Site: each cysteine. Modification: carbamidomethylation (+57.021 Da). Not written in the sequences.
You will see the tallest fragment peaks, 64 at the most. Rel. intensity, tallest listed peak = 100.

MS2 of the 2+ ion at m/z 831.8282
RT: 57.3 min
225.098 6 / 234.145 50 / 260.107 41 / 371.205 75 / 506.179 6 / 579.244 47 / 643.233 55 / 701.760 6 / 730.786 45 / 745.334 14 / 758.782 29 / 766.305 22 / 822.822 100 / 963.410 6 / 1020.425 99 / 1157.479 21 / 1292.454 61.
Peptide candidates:
1. MAGMDHGSMAGMDHSK (high)
Modified residues: none
Formula: C64H103N21O23S4
Precursor error: -0.0 ppm
Bonds covered: 10 of 15
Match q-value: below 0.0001
Protein match: Copper resistance protein A (copA-II, Q88C03)
Position in protein: 425-440
Identified fragments: y2 at 234.145, y3 at 371.205, y7 at 745.334, y9 at 963.410, y10 at 1020.425, y11 at 1157.479, y11++ at 579.244, y14++ at 730.786, y15++ at 766.305, b3 at 260.107, b5 at 506.179, b6 at 643.233, b13 at 1292.454, b15++ at 758.782, prec-H2O++ at 822.822, int HS at 225.098

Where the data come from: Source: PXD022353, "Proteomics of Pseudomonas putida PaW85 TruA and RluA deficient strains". The sample was sourced from Pseudomonas putida KT2440. Recorded for this sample: strain: PaW85 (KT2440 isogenic); material: whole cells; genotype: wild type; medium: M9 glucose + casamino acids; time: mid-log phase. Protease used: trypsin. MS used: LTQ Orbitrap XL.